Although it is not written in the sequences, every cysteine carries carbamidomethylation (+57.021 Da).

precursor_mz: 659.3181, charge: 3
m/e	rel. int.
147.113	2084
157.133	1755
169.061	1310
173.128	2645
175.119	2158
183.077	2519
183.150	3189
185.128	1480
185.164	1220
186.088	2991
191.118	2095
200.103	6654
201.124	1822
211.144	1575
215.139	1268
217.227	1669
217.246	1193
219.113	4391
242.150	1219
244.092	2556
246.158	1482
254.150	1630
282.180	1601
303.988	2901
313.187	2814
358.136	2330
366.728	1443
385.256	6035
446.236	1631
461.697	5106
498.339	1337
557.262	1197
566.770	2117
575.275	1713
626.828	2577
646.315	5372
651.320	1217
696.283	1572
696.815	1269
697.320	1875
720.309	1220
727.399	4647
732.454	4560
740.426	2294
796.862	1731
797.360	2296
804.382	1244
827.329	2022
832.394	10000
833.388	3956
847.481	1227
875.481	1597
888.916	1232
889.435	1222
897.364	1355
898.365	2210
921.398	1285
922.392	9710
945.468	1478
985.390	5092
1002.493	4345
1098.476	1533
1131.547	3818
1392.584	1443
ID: AQLAAEGDEEDDPHLPLR
Reliability: very high, 99%
Next best: none
PTMs: none | Matched intensity: 23% | Bond coverage: 9 of 17 | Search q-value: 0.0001 | Protein match: Ubiquinol-cytochrome c reductase complex assembly factor 4 (UQCC4, Q1ECT8) | Species: Bos taurus | Residues the ladder does not order: A1-Q2, A5-E6, G7-D11, P13-H14, P16-L17
Identified fragments:
y1 175.119
b2-NH3 183.077
b2 200.103
b3 313.187
y6++ 366.728
y3 385.256
y4 498.339
y12++ 696.815
y12++ M+1 697.320
y6 732.454
y14++ 796.862
y14++ M+1 797.360
y7 847.481
y16++ 888.916
y8-NH3 945.468

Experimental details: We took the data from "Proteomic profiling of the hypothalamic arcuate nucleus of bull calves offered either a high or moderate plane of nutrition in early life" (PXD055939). Sample species: Bos taurus. Tissue homogenised with beads, protein extracted and digested with the PreOmics iST kit; peptides in 3% acetonitrile/0.1% formic acid analysed by label-free nanoLC-MS/MS on an M-Class UPLC coupled to a Q Exactive HF-X; MaxQuant/Andromeda search. Experimental condition: material: hypothalamic arcuate nucleus. Digest: trypsin. The spectra were recorded with HCD fragmentation.